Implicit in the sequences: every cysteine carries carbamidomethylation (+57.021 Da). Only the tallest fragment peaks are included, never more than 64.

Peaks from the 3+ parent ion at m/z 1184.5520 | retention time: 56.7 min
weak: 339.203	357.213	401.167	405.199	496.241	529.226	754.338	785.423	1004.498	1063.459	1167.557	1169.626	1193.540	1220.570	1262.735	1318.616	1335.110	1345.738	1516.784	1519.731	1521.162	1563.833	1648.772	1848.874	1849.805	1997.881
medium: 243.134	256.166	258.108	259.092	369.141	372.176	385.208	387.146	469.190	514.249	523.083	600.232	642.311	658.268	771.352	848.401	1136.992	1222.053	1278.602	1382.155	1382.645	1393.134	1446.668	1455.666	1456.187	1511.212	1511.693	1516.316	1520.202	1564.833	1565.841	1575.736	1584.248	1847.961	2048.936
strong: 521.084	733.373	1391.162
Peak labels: [(243.134, "IE internal"), (256.166, "b3"), (258.108, "EQ internal"), (259.092, "EE internal"), (339.203, "PQL internal"), (357.213, "a4"), (369.141, "EEQ-H2O internal"), (372.176, "IEE internal"), (385.208, "b4"), (387.146, "EEQ internal"), (405.199, "y3"), (496.241, "b5-H2O"), (514.249, "b5"), (642.311, "b6"), (733.373, "y7"), (754.338, "b7-NH3"), (771.352, "b7"), (848.401, "y8"), (1004.498, "y9"), (1063.459, "y18++"), (1136.992, "y19++"), (1193.540, "y20++"), (1220.570, "y11"), (1222.053, "y21++"), (1278.602, "y22++"), (1382.155, "y24-H2O++"), (1382.645, "y24-NH3++"), (1391.162, "y24++"), (1455.666, "y25++"), (1456.187, "y25++ 13C"), (1849.805, "y16")]
Top candidate: AAIEEQEPQLGLFEFEEQNESERN(+0.98)GSAIEEK (98%)
Modified residues: deamidation on N24
Formula: C151H231N39O60
Calculated mass: 3550.6223 Da
Precursor mass error: +3.3 ppm
Share of listed intensity explained: 54%
Protein match: Cell division protein ZipA (zipA, Q7N6Y5)
Residues: 120-150
Protein's organism: Photorhabdus laumondii
Stretches of unproven order: A1-I3, P8-Q9, E14-F15, E16-E20, S21-E22, G25-I28, E29-K31

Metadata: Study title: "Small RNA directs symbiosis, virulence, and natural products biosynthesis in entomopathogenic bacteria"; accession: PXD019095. The biological material was derived from Photorhabdus laumondii. Cell pellets lysed in deoxycholate buffer, reduced with TCEP, alkylated with chloroacetamide, trypsin digested, desalted on C18 spin columns; nanoLC C18 30 min gradient on Q Exactive Plus, label-free quantification. For digestion, trypsin was used.